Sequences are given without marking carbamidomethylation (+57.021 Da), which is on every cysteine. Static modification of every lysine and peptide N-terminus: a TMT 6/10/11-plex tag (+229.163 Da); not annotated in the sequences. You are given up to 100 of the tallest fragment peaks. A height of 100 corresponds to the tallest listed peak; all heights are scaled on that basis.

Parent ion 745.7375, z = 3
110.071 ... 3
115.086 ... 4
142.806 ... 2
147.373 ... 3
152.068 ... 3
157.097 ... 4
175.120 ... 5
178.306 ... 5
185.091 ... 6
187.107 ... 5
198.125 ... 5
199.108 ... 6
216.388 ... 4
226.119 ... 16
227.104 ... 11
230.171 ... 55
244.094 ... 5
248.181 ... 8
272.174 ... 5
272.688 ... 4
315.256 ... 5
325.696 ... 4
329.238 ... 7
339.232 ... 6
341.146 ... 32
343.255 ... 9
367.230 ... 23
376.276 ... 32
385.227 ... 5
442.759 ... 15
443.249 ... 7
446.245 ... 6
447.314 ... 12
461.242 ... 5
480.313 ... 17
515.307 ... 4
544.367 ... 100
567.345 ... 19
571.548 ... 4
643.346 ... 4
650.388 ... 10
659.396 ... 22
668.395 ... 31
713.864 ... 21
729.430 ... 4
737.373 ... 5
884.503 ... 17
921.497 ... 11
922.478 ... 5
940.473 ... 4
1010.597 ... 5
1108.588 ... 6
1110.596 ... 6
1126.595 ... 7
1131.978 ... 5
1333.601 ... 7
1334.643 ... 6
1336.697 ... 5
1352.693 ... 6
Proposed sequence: HLSTPSSVSPEPQDPAK
Match confidence: firm
Other contenders: none found
PTMs: only the fixed ones
Backbone bonds with an ion: 10 of 16
From protein: Rho guanine nucleotide exchange factor 12 (Arhgef12, Q8R4H2)
Protein positions: 629-645
Protein's organism: Mus musculus
Measured neutral mass: 2234.191 Da
Residues whose order the peaks leave open: P5-S9, P10-E11, P12-Q13
Peak assignments: 110.07 [Imm-H], 157.10 [internal PS-CO], 185.09 [internal PS], 187.11 [internal SV], 198.13 [internal PQ-CO], 199.11 [internal TP], 226.12 [internal PQ], 227.10 [internal PE], 230.17 [cleaved tag], 244.09 [internal QD], 272.69 [y_3++], 325.70 [b_4-H2O++], 339.23 [a_1], 341.15 [internal PQD], 367.23 [b_1], 376.28 [y_1], 385.23 [y_5-H2O++], 442.76 [y_6++], 447.31 [y_2], 480.31 [b_2], 544.37 [y_3], 567.35 [b_3], 650.39 [b_4-H2O], 659.40 [y_4], 668.40 [b_4], 884.50 [y_6], 921.50 [b_7-H2O], 1110.60 [y_8]

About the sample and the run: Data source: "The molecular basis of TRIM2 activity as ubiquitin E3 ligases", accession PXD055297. Species in the dataset: Homo sapiens and Mus musculus. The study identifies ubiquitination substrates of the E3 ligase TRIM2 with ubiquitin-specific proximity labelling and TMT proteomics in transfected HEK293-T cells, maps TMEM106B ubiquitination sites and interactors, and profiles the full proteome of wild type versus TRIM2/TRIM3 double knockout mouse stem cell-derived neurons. Sample conditions: method: TMT isobaric labelling, high pH reversed-phase fractionation, nanoLC-MS/MS DDA; fraction: fraction 10. Digestion was done with trypsin. Fragmented using HCD.